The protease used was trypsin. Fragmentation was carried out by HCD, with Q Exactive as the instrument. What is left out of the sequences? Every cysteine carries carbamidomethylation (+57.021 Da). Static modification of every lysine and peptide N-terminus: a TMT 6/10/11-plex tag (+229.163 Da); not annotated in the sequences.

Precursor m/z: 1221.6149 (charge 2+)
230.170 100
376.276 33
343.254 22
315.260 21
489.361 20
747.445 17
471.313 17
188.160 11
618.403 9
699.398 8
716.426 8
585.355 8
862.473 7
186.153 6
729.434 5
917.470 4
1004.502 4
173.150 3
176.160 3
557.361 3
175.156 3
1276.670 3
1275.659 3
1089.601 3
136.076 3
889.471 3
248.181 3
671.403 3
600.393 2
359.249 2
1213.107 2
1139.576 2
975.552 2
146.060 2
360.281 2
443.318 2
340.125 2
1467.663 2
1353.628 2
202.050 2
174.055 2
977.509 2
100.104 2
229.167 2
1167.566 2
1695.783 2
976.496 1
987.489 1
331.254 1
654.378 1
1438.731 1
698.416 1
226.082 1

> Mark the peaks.
136.076: immonium Y; 230.170: cleaved tag; 315.260: a1+; 343.254: b1+; 359.249: y1-NH3+; 376.276: y1+; 443.318: a2+; 471.313: b2+; 489.361: y2+; 557.361: a3+; 585.355: b3+; 600.393: y3-H2O+; 618.403: y3+; 671.403: a4+; 699.398: b4+; 729.434: y4-H2O+; 747.445: y4+; 862.473: y5+; 889.471: a5+; 917.470: b5+; 975.552: y6+; 1004.502: b6+; 1089.601: y7+; 1139.576: a7+; 1167.566: b7+; 1213.107: parent-NH3++; 1275.659: y9+; 1276.670: y9+ 13C; 1353.628: b9+; 1438.731: y10+; 1467.663: b10+; 1695.783: b12+

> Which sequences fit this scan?
IQNNW(+31.99)SYGENIDEELK (high)